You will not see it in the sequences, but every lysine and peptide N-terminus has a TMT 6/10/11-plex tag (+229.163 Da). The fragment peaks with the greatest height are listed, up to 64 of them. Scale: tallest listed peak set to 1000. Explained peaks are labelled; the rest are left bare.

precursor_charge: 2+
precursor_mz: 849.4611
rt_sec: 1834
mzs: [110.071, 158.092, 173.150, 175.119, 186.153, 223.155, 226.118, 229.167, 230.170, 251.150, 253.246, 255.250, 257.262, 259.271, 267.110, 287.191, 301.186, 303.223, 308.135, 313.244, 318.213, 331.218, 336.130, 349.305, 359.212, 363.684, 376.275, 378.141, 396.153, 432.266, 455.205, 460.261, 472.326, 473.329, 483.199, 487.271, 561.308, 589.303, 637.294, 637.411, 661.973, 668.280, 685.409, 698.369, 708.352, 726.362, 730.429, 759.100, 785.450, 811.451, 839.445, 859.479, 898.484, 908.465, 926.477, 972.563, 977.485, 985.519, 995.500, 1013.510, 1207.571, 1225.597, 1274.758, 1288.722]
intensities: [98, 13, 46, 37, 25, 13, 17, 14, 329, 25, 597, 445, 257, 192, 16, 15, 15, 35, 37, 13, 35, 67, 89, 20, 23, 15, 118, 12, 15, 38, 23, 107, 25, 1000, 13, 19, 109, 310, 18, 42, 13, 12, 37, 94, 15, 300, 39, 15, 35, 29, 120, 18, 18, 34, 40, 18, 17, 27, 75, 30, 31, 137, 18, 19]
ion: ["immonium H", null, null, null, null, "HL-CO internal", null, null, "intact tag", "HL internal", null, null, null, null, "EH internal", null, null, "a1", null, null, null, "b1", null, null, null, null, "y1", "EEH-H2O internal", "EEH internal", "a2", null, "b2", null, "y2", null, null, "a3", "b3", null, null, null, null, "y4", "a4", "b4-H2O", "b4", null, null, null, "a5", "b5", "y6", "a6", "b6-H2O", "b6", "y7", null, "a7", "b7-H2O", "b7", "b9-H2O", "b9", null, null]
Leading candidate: TEEHLSSPDPK
P(correct): 0.99
Elemental formula: C68[13C]8H122N16[15N]2O25
Calculated mass: 1696.9038 Da
Error: +2.3 ppm
Explained intensity: 60%
Cleavages seen: 9 of 10
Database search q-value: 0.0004
Protein match: TMEM205-like domain-containing protein (KIW84_074683, A0A9D4ZYX6)
Location: 458-468
Protein's organism: Pisum sativum

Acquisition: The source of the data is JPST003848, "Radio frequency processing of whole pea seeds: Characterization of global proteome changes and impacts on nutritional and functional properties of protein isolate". The sample material stems from Lathyrus oleraceus subsp. oleraceus. The sample: material: seed protein isolate. Digested with trypsin. Acquired on Q Exactive.